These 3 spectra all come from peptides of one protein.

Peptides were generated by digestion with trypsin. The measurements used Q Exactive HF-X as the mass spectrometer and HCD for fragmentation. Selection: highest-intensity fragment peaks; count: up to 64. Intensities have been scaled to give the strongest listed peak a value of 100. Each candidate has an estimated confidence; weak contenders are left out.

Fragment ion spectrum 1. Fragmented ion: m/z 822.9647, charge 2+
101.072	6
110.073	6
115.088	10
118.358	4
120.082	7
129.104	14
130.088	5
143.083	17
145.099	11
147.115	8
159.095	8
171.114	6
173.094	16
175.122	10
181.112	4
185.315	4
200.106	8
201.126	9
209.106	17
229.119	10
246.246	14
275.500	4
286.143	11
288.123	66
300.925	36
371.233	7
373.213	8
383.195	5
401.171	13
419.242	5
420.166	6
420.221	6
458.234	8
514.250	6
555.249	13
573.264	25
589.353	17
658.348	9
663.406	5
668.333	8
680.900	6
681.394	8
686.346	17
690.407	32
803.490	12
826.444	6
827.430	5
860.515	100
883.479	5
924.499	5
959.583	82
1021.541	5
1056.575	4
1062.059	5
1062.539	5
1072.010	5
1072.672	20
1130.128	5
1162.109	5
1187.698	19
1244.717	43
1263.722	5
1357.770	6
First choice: TADLGDIVGITGLLMR (0.99)
Marked peaks: 145.099 a2; 171.114 internal LG; 173.094 b2; 175.122 y1; 201.126 internal DL-CO; 229.119 internal DL; 286.143 internal DLG; 288.123 b3; 371.233 internal VGIT; 383.195 b4-H2O; 401.171 internal DLGD; 458.234 b5; 555.249 b6-H2O; 573.264 b6; 589.353 y5; 658.348 a7; 668.333 b7-H2O; 686.346 b7; 690.407 y6; 803.490 y7; 860.515 y8; 959.583 y9; 1056.575 b11; 1072.672 y10; 1187.698 y11; 1244.717 y12

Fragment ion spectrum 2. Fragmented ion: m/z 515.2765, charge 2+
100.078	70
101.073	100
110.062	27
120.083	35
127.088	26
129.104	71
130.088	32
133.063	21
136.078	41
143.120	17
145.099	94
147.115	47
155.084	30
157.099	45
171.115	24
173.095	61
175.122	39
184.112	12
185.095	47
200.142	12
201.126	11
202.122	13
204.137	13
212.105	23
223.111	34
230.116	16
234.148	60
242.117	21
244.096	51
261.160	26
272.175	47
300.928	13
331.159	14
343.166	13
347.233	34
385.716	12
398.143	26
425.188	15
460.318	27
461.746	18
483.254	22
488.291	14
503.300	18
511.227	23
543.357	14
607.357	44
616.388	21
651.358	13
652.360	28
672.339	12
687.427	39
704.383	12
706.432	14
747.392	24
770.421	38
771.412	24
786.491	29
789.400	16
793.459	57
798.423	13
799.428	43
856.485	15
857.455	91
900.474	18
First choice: ATSYM(ox)ILSK (0.99)
Marked peaks: 129.104 y1-H2O; 130.088 y1-NH3; 136.078 imm(Y); 145.099 a2; 147.115 y1; 155.084 b2-H2O; 173.095 b2; 234.148 y2; 242.117 b3-H2O; 347.233 y3; 385.716 y6++; 398.143 internal SYM(ox); 460.318 y4; 511.227 internal SYM(ox)I; 543.357 y5-CH4SO; 607.357 y5; 770.421 y6; 793.459 y7-CH4SO; 857.455 y7

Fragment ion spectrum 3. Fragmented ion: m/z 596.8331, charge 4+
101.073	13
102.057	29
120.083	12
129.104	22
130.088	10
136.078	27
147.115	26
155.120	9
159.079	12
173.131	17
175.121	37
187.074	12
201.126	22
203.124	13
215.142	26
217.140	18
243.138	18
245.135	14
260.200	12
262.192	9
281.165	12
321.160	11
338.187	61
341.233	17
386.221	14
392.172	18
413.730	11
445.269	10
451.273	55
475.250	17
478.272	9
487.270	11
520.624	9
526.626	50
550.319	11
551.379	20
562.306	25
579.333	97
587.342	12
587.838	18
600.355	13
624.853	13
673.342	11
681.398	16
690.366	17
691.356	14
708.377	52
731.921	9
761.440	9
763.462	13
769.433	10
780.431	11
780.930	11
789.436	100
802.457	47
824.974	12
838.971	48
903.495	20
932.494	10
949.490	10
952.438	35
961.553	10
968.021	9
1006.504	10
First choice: ALRPLPDKYHGLTDVEQIYR (0.99)
Marked peaks: 101.073 imm(Q); 102.057 imm(E); 136.078 imm(Y); 175.121 y1; 215.142 internal LT; 321.160 y2-NH3; 338.187 y2; 341.233 b3; 451.273 y3; 526.626 b14+++; 551.379 b5; 562.306 y4-NH3; 579.333 y4; 587.342 b10-H2O++; 624.853 b11++; 681.398 b12++; 690.366 y5-H2O; 691.356 y5-NH3; 708.377 y5; 731.921 b13++; 763.462 b7; 780.431 b14-H2O++; 780.930 b14-NH3++; 789.436 b14++; 838.971 b15++; 903.495 b16++; 1006.504 y8-NH3

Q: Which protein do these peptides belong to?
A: Lysine--tRNA ligase (lysS, A0A291BXU3, Brochothrix thermosphacta).

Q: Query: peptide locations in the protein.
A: TADLGDIVGITGLLMR (117-132), ATSYMILSK (142-150), ALRPLPDKYHGLTDVEQIYR (151-170).

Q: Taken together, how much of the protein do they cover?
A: Of 506 residues, they cover 45 (9%).